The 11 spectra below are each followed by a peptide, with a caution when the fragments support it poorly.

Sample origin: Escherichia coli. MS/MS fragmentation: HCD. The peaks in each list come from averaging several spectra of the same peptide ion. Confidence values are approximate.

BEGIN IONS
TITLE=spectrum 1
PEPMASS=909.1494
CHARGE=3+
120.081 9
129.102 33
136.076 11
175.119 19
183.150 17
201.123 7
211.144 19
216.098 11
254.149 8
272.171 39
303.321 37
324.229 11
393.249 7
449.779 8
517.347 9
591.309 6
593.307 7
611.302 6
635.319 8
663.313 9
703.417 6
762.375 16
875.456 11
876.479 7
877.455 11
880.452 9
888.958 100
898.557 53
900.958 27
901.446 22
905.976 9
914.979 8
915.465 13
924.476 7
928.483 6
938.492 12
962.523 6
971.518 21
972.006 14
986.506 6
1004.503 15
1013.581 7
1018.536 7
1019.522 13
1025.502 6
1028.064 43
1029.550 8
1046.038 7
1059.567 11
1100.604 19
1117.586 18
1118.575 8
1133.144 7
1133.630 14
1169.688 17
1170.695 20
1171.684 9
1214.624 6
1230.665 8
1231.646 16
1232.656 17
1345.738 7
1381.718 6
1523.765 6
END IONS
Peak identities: 175.119 is y1+; 898.557 is y8+; 449.779 is y8++; 1013.581 is y9+; 1100.604 is y10+; 1231.646 is y11+; 928.483 is b8+; 1381.718 is b13+; 1214.624 is y11-NH3+; 201.123 is a2+; 1232.656 is y11+ 13C
Best hit: DLKPVVEM(ox)GPDALIMSDPGLIMLVR
Chance of being right: 0.90
Elemental formula: C120H205N29O36S3

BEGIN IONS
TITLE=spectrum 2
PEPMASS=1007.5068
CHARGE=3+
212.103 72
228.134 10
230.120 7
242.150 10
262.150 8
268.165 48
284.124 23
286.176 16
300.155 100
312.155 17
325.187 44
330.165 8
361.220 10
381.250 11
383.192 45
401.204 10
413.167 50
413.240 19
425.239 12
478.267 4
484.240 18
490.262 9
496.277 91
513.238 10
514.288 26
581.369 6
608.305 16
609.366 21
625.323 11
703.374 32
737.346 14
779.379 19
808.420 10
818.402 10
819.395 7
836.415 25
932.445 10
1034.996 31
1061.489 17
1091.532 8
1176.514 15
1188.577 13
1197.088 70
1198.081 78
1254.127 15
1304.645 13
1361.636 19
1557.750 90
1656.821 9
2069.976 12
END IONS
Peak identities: 262.150 is y2+; 361.220 is y3+; 490.262 is y4+; 703.374 is y6+; 818.402 is y7+; 932.445 is y8+; 1061.489 is y9+; 1176.514 is y10+; 1361.636 is y12+; 1557.750 is y14+; 779.379 is y14++; 1656.821 is y15+; 1034.996 is y19++; 1091.532 is y20++; 1254.127 is y23++; 300.155 is b3+; 413.240 is b4+; 514.288 is b5+; 1188.577 is y22-H2O++; 496.277 is b5-H2O+; 609.366 is b6-H2O+; 268.165 is int ALT-H2O; 284.124 is int PAD; 286.176 is int ALT; 413.167 is int PADE; 425.239 is int EVPV; 819.395 is y7+ 13C
Best hit: DIALTIPN(deam)LPADEVPVGKDENDNVEVSR
Chance of being right: 0.99
Elemental formula: C129H210N34O49

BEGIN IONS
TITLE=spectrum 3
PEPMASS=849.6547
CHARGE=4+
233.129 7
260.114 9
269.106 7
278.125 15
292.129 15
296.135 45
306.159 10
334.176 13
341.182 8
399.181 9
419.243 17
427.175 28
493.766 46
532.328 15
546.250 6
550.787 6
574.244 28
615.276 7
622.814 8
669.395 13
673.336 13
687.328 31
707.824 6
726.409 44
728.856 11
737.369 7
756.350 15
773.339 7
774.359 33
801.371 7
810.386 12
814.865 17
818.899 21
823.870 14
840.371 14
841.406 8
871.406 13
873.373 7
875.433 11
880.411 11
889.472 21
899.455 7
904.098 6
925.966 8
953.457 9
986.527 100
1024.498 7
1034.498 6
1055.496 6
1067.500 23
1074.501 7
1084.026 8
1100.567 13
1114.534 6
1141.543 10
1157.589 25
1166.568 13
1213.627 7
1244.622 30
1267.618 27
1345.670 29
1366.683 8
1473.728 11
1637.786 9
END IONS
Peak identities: 306.159 is y2+; 419.243 is y3+; 532.328 is y4+; 726.409 is y6+; 889.472 is y7+; 986.527 is y8+; 493.766 is y8++; 1100.567 is y9+; 550.787 is y9++; 1157.589 is y10+; 1244.622 is y11+; 622.814 is y11++; 1345.670 is y12+; 673.336 is y12++; 1473.728 is y13+; 737.369 is y13++; 818.899 is y14++; 875.433 is y15++; 925.966 is y16++; 1084.026 is y19++; 1141.543 is y20++; 296.135 is b3+; 427.175 is b4+; 574.244 is b5+; 687.328 is b6+; 774.359 is b7+; 871.406 is b8+; 1114.534 is b10+; 707.824 is b13++; 773.339 is b14++; 823.870 is b15++; 880.411 is b16++; 1074.501 is b29+++; 728.856 is y13-NH3++; 810.386 is y14-NH3++; 278.125 is b3-H2O+; 756.350 is b7-H2O+; 814.865 is b15-H2O++; 1067.500 is b19-H2O++; 399.181 is a4+; 546.250 is a5+; 269.106 is int HM; 292.129 is int YQ; 341.182 is int PDK
Best hit: ASHMFLSPDKN(deam)GQMTIYQTSGNPYGHIIMR
Chance of being right: 0.99
Elemental formula: C148H227N41O45S3

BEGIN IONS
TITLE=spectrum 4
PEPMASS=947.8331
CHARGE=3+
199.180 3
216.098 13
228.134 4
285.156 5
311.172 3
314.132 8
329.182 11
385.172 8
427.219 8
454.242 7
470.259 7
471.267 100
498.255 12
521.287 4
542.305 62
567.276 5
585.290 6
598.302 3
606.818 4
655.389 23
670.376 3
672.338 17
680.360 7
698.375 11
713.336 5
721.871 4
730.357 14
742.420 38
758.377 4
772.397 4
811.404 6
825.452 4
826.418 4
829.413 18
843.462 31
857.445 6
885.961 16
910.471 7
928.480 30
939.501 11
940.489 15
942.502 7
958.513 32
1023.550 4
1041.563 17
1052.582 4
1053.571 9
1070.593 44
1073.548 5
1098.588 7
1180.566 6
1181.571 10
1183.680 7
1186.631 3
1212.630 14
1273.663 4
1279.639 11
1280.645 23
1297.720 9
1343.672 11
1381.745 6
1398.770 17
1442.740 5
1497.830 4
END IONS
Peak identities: 471.267 is y4+; 542.305 is y5+; 655.389 is y6+; 742.420 is y7+; 843.462 is y8+; 1070.593 is y10+; 1183.680 is y11+; 385.172 is b4+; 498.255 is b5+; 585.290 is b6+; 698.375 is b7+; 829.413 is b8+; 928.480 is b9+; 1041.563 is b10+; 1098.588 is b11+; 1212.630 is b12+; 1343.672 is b13+; 1442.740 is b14+; 454.242 is y4-NH3+; 825.452 is y8-H2O+; 939.501 is y9-H2O+; 940.489 is y9-NH3+; 470.259 is y9-H2O++; 1052.582 is y10-H2O+; 1053.571 is y10-NH3+; 1381.745 is y13-H2O+; 567.276 is b6-H2O+; 680.360 is b7-H2O+; 811.404 is b8-H2O+; 910.471 is b9-H2O+; 1023.550 is b10-H2O+; 670.376 is a7+; 216.098 is int NT; 228.134 is int IN; 285.156 is int LGN; 311.172 is int INT-H2O; 314.132 is int PTD; 329.182 is int INT; 427.219 is int PTDL
Best hit: APTDLSLMVLGNMVTN(deam)LINTSIAPAQR
Chance of being right: 0.90
Next best: APTDLSLMVLGN(deam)MVTNLINTSIAPAQR [0.05]
The peaks do not settle the modification site.
Elemental formula: C122H209N33O40S2

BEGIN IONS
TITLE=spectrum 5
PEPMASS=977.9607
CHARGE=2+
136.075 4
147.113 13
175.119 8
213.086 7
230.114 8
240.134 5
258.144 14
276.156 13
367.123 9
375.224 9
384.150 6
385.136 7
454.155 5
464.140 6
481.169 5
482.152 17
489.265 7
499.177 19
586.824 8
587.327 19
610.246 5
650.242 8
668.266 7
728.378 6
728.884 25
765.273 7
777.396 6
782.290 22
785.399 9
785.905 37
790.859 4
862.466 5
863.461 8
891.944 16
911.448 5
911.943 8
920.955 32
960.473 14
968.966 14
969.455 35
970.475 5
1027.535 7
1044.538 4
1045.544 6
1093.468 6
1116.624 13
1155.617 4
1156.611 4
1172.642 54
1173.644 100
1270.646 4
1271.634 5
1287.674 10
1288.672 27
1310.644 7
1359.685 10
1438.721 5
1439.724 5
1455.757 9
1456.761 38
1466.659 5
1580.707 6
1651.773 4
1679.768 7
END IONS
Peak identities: 147.113 is y1+; 276.156 is y2+; 375.224 is y3+; 863.461 is y7+; 1116.624 is y9+; 1173.644 is y10+; 587.327 is y10++; 1288.672 is y11+; 1359.685 is y12+; 1456.761 is y13+; 728.884 is y13++; 785.905 is y14++; 891.944 is y16++; 385.136 is b4+; 499.177 is b5+; 782.290 is b8+; 1580.707 is b15+; 790.859 is b15++; 1679.768 is b16+; 258.144 is y2-H2O+; 1155.617 is y10-H2O+; 1156.611 is y10-NH3+; 1270.646 is y11-H2O+; 1271.634 is y11-NH3+; 1438.721 is y13-H2O+; 1439.724 is y13-NH3+; 777.396 is y14-NH3++; 911.448 is y17-H2O++; 911.943 is y17-NH3++; 367.123 is b4-H2O+; 481.169 is b5-H2O+; 482.152 is b5-NH3+; 650.242 is b7-NH3+; 765.273 is b8-NH3+; 1651.773 is a16+; 968.966 is p-H2O++; 969.455 is p-NH3++; 213.086 is int PD; 384.150 is int GPDN; 610.246 is int PDNPAN(deam); 136.075 is imm(Y)
Best hit: DGPDNPAN(deam)GPRPLYN(deam)VEK
Chance of being right: 0.99
Elemental formula: C84H127N23O31

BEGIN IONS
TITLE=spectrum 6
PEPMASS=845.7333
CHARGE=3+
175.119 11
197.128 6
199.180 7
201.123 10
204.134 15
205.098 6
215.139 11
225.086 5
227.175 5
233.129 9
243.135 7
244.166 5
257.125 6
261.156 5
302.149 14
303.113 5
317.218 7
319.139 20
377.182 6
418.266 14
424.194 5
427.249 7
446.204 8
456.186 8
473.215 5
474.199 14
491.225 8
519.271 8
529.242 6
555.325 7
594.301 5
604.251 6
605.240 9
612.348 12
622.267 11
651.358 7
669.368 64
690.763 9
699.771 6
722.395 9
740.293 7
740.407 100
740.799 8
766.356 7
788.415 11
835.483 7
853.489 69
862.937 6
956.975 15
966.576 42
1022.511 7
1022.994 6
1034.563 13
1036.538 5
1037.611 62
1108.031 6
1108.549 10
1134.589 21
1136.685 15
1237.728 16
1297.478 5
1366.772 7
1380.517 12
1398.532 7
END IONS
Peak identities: 204.134 is y2+; 317.218 is y3+; 418.266 is y4+; 555.325 is y5+; 612.348 is y6+; 669.368 is y7+; 740.407 is y8+; 853.489 is y9+; 427.249 is y9++; 966.576 is y10+; 1037.611 is y11+; 1136.685 is y12+; 1237.728 is y13+; 1366.772 is y14+; 1022.994 is y20++; 377.182 is b4+; 491.225 is b5+; 622.267 is b6+; 201.123 is y4-NH3++; 651.358 is y7-H2O+; 722.395 is y8-H2O+; 835.483 is y9-H2O+; 302.149 is b3-H2O+; 473.215 is b5-H2O+; 474.199 is b5-NH3+; 604.251 is b6-H2O+; 605.240 is b6-NH3+; 197.128 is int TL-H2O; 199.180 is int LI-CO; 205.098 is int FG; 215.139 is int TL; 227.175 is int LI; 303.113 is int GNM; 319.139 is int FGN
Best hit: ATFGNMGMN(deam)DEETVALIAGGHTLGK
Chance of being right: 0.90
Next best: ATFGN(deam)MGMNDEETVALIAGGHTLGK [0.10]
The peaks do not settle the modification site.
Elemental formula: C107H171N29O38S2

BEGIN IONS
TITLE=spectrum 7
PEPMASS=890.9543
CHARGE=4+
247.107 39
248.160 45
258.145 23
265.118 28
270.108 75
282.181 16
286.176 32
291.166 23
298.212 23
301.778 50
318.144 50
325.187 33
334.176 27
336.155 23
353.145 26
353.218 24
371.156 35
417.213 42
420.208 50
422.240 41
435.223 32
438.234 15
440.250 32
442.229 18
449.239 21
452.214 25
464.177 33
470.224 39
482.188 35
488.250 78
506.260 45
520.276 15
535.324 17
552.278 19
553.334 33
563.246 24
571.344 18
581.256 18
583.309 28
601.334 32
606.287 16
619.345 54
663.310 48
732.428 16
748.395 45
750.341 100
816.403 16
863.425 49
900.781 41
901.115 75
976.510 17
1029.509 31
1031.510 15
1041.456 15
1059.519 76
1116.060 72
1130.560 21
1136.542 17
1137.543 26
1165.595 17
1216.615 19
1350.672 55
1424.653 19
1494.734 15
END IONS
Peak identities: 291.166 is y3+; 438.234 is y4+; 552.278 is y5+; 748.395 is y7+; 1029.509 is y10+; 1494.734 is y15+; 816.403 is y16++; 1059.519 is y21++; 1116.060 is y22++; 1165.595 is y23++; 1350.672 is y27++; 900.781 is y27+++; 334.176 is b3+; 435.223 is b4+; 506.260 is b5+; 619.345 is b6+; 732.428 is b7+; 417.213 is b4-H2O+; 488.250 is b5-H2O+; 601.334 is b6-H2O+; 270.108 is int PGD; 286.176 is int TAL; 298.212 is int ALL; 318.144 is int YTA-H2O; 336.155 is int YTA; 371.156 is int PGDT; 449.239 is int YTAL; 470.224 is int PGDTV; 583.309 is int PGDTVL; 901.115 is y27+++ 13C
Best hit: AVYTALLEPGDTVLGMNLAHGGHLTHGSPVNFSGK
Chance of being right: 0.99
Elemental formula: C158H246N44O48S

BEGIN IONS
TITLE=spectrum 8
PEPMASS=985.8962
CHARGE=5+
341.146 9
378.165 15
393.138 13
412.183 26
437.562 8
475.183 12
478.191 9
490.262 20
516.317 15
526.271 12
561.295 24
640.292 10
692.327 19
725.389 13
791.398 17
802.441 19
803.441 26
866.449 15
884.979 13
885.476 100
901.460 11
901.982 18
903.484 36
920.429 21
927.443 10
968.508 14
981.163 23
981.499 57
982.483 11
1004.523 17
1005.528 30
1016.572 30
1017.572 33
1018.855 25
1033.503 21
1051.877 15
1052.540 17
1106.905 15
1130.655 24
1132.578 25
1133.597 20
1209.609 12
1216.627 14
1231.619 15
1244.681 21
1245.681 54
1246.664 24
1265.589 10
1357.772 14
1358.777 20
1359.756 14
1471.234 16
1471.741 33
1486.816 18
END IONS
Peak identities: 516.317 is y4+; 1004.523 is y8+; 901.460 is y15++; 1471.234 is y26++; 981.163 is y26+++; 1018.855 is y27+++; 1051.877 is y28+++; 1231.619 is y32+++; 692.327 is b6+; 791.398 is b7+; 920.429 is b8+; 1033.503 is b9+; 1132.578 is b10+; 1216.627 is b11-NH3+; 927.443 is b16-H2O++; 1005.528 is a9+; 982.483 is p-NH3^5; 341.146 is int PNE; 378.165 is int DYV; 393.138 is int NDY; 412.183 is int PNEA; 478.191 is int TFND; 526.271 is int HKPY; 981.499 is y26+++ 13C; 1133.597 is b10+ 13C; 1471.741 is y26++ 13C
Best hit: DKYGLDVELVTFNDYVLPNEALSKGDIDAN(deam)AFQHKPYLDQQLK
Chance of being right: 0.75
Next best: DKYGLDVELVTFNDYVLPN(deam)EALSKGDIDANAFQHKPYLDQQLK [0.10]
The peaks do not settle the modification site.

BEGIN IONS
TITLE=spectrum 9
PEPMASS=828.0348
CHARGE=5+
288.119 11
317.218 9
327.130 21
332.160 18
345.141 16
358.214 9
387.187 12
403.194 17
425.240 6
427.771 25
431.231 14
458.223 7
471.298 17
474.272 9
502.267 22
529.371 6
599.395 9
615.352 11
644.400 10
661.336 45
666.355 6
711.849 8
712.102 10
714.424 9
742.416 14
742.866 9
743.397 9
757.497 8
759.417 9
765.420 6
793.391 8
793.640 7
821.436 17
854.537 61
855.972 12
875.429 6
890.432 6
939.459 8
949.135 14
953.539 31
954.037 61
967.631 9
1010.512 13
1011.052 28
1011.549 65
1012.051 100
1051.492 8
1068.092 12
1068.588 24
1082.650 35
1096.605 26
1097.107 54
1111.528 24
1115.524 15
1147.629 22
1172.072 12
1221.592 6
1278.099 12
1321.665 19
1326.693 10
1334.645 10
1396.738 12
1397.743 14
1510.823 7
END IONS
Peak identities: 317.218 is y3+; 529.371 is y5+; 644.400 is y6+; 854.537 is y8+; 427.771 is y8++; 967.631 is y9+; 1082.650 is y10+; 1396.738 is y24++; 332.160 is b3+; 403.194 is b4+; 502.267 is b5+; 615.352 is b6+; 474.272 is a5+; 425.240 is int PLDV; 431.231 is int PYAV
Best hit: APYAVIGEATEELHLSLHDRHFDNQPIDLPLDVLLGK
Chance of being right: 0.90
Elemental formula: C187H291N49O57

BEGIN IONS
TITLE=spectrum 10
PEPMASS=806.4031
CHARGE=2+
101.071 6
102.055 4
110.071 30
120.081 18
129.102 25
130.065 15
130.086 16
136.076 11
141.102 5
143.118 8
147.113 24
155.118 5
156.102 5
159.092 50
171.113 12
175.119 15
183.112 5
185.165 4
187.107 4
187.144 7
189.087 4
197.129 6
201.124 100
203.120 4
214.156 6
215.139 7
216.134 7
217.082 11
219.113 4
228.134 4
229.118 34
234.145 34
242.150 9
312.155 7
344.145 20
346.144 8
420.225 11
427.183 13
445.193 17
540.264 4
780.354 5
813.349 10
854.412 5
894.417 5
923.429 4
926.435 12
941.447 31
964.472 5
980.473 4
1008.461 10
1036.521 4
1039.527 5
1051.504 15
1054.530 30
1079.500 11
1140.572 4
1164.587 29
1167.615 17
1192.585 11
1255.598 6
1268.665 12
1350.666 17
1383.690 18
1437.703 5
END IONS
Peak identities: 854.412 is y7+; 941.447 is y8+; 1054.530 is y9+; 1167.615 is y10+; 1268.665 is y11+; 1383.690 is y12+; 229.118 is b2+; 344.145 is b3+; 445.193 is b4+; 923.429 is y8-H2O+; 1036.521 is y9-H2O+; 427.183 is b4-H2O+; 540.264 is b5-H2O+; 201.124 is a2+; 187.144 is int TL-CO; 189.087 is int DT-CO; 197.129 is int TL-H2O; 215.139 is int TL; 217.082 is int DT; 159.092 is imm(W)
Best hit: DIDTLISNNALWSK and a sodium ion in place of a proton (+21.982 Da), position not fixed by the fragments
Chance of being right: 0.90

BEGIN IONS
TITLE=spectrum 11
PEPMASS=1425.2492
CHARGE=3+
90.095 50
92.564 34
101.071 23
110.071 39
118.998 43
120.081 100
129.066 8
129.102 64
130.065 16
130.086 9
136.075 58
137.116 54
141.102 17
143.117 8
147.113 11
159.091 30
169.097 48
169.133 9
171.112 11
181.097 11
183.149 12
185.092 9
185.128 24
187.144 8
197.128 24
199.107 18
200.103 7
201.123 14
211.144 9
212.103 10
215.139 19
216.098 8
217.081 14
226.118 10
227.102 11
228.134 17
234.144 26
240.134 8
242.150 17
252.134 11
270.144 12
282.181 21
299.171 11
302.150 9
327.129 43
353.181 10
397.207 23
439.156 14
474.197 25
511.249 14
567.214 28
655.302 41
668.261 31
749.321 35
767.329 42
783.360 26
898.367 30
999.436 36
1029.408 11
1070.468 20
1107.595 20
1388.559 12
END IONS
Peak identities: 147.113 is y1+; 234.144 is y2+; 397.207 is y3+; 199.107 is y3++; 511.249 is y4+; 655.302 is y6+; 783.360 is y7+; 999.436 is y9+; 1070.468 is y10+; 1388.559 is y13+; 439.156 is b4+; 567.214 is b5+; 668.261 is b6+; 767.329 is b7+; 898.367 is b8+; 1029.408 is b9+; 129.102 is y1-H2O+; 130.086 is y1-NH3+; 749.321 is b7-H2O+; 187.144 is int TL-CO; 197.128 is int TL-H2O; 201.123 is int TV; 215.139 is int TL; 217.081 is int SE; 101.071 is imm(Q); 110.071 is imm(H); 120.081 is imm(F); 136.075 is imm(Y); 159.091 is imm(W)
Best hit: DGEHQTVMMGWTGDN(deam)GDPDN(deam)FFATLFSC(cam)AASEQGSNYSK
Chance of being right: 0.90
Elemental formula: C181H257N47O68S3